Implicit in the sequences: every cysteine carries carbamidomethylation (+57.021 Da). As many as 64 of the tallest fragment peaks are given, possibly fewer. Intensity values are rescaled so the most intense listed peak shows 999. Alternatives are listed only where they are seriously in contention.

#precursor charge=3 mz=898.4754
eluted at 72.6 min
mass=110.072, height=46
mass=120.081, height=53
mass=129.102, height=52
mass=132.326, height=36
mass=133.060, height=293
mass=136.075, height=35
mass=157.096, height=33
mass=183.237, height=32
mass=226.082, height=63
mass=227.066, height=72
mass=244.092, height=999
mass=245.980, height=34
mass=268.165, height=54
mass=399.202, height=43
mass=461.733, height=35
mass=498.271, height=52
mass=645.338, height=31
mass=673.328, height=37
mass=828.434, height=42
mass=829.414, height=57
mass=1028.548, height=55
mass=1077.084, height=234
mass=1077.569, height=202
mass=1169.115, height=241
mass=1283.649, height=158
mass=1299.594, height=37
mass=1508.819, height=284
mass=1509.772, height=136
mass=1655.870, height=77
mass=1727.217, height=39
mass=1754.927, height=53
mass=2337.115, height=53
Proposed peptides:
* DQIPSPGLMVFPKPVTALEYTFSR [0.90]
Mods: none
Theoretical neutral mass: 2692.3935 Da
Intensity explained: 70%
From protein: Sodium/potassium-transporting ATPase subunit beta-3 (ATP1B3, P54709)
Position in protein: 74-97
Neutral mass: 2692.404 Da
Stretches of unproven order: D1-Q2, P4-S5, G7-M9, P12-K13, P14-E19, Y20-R24
Peak labels: y5 673.33, y11 1283.65, y13 +PK 1508.82, y14 +F 1655.87, y14^2 828.43, y15 +V 1754.93, y18^2 +GLM 1028.55, y19^2 +P 1077.08, y21^2 +PS 1169.12, b2 +DQ 244.09, b2-H2O 226.08, b2-NH3 227.07, PGL internal 268.17, PGLM internal 399.20, PGLMV internal 498.27, PGLMVF internal 645.34, imm(F) 120.08, imm(Y) 136.08

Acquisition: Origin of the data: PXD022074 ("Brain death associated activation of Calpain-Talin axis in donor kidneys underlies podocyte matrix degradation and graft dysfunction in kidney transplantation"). The biological material was derived from Homo sapiens. Recorded for this sample: run type: fraction series; material: kidney cortex biopsy, pooled; fraction: gel slice 14. The digest was prepared with trypsin. The peptides were measured on Q Exactive HF.